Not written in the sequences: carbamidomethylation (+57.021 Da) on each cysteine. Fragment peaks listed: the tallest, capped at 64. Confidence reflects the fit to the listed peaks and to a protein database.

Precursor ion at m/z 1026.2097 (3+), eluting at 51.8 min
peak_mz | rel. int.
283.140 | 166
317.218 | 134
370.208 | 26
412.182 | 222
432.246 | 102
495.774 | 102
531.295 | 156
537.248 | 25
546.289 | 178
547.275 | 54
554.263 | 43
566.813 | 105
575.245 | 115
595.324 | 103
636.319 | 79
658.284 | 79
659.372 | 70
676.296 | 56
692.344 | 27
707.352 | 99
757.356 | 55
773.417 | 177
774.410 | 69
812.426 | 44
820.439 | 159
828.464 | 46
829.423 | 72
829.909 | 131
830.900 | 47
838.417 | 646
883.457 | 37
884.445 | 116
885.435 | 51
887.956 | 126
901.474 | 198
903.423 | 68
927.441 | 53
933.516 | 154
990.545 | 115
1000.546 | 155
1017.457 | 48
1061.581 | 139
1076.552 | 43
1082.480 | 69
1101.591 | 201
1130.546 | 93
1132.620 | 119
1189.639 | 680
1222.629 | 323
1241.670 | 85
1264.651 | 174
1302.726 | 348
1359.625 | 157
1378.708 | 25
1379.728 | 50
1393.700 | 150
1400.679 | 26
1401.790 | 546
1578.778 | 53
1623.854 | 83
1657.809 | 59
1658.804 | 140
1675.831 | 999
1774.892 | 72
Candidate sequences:
1) KYNMVAILGAAGIVPGQEYTVQNINN(+0.98)GIK (confident, 98%)
Mass error: +0.3 ppm
Share of listed intensity explained: 81%
Bonds covered: 22 of 28
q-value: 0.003
Observed mass: 3075.607 Da
Ion assignments: 283.140 -> internal PGQ, 317.218 -> y3, 412.182 -> internal PGQE, 432.246 -> y4, 495.774 -> b9(2+), 531.295 -> b10(2+), 537.248 -> b4, 546.289 -> y5, 566.813 -> b11(2+), 575.245 -> internal PGQEY, 595.324 -> b12(2+), 636.319 -> b5, 659.372 -> y6, 676.296 -> internal PGQEYT, 707.352 -> b6, 773.417 -> y7, 820.439 -> b7, 829.909 -> y15-NH3(2+), 838.417 -> y15(2+), 884.445 -> y8-NH3, 887.956 -> y16(2+), 901.474 -> y8, 933.516 -> b8, 990.545 -> b9, 1000.546 -> y9, 1061.581 -> b10, 1101.591 -> y10, 1132.620 -> b11, 1189.639 -> b12, 1264.651 -> y11, 1302.726 -> b13, 1393.700 -> y12, 1401.790 -> b14, 1578.778 -> y14, 1657.809 -> y15-H2O, 1658.804 -> y15-NH3, 1675.831 -> y15, 1774.892 -> y16

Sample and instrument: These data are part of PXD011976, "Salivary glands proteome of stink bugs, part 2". Sample species: Nezara viridula. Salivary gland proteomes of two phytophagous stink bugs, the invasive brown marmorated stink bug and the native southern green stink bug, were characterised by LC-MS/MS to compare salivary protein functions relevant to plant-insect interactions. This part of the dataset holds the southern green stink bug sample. Conditions of this sample: material: salivary glands; sex and stage: mature female; extract: soluble protein extract, trypsin digest. Proteolytic enzyme: trypsin. Acquisition instrument: Q Exactive Plus.